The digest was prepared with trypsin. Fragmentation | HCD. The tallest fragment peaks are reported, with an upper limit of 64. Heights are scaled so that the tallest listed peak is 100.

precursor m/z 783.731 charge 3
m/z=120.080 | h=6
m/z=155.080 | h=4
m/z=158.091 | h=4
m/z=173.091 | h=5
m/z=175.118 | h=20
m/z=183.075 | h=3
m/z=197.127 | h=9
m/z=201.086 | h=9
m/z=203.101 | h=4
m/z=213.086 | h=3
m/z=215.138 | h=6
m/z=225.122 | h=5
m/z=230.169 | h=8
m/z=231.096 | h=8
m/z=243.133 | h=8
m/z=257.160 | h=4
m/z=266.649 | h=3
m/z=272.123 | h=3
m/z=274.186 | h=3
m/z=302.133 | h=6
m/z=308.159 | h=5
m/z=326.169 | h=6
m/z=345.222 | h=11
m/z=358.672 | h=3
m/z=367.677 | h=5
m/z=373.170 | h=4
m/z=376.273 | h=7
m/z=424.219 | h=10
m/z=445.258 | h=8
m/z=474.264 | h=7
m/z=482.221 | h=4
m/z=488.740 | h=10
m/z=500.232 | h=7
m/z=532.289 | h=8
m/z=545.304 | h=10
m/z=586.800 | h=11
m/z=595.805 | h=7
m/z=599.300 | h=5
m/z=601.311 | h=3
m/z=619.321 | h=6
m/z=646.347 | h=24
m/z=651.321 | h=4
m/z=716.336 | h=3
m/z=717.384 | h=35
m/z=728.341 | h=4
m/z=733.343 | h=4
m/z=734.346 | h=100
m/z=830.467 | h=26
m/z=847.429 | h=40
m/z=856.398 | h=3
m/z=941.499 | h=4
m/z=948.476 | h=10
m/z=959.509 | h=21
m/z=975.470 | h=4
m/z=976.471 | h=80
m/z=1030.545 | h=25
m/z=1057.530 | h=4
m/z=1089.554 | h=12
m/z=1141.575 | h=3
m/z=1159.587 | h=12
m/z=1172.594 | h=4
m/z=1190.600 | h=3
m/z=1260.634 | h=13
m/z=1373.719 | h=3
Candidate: [+229.1629]-GSASSDLELTEAELATAEAVR
Posterior probability: 0.99
PTMs: a TMT 6/10/11-plex tag on the N-terminus
Molecular formula: C95[13C]4H166N25[15N]O39
Calculated monoisotopic mass: 2348.1910 Da
Backbone bonds with an ion: 18 of 20
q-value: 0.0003
Measured neutral mass: 2348.171 Da
Order not shown by the fragments: G1-A3
What each peak is: b_6 = 734.346, b_8 = 976.471, b_7 = 847.429, y_7 = 717.384, y_8 = 830.467, y_10 = 1030.545, y_6 = 646.347, y_9 = 959.509, y_1 = 175.118, y_12 = 1260.634, b_9 = 1089.554, y_11 = 1159.587, y_3 = 345.222, a_8 = 948.476, y_5 = 545.304, int(LT-H2O) = 197.127, int(EA) = 201.086, tag ion = 230.169, b_4 = 532.289, b_3 = 445.258, int(TE) = 231.096, int(LE) = 243.133, y_4 = 474.264, b_5 = 619.321, int(LT) = 215.138, int(TEA) = 302.133, int(AT) = 173.091, int(LE-H2O) = 225.122, int(ATAE) = 373.170, b_10-H2O = 1172.594, y_9-H2O = 941.499, y_2-NH3 = 257.160, int(AT-H2O) = 155.080, int(TE-CO) = 203.101, y_1-NH3 = 158.091, y_13 = 1373.719, int(TE-H2O) = 213.086, b_6-H2O = 716.336, y_2 = 274.186, int(AEA) = 272.123, y_11-H2O = 1141.575, int(EA-H2O) = 183.075, b_5-H2O = 601.311, b_10 = 1190.600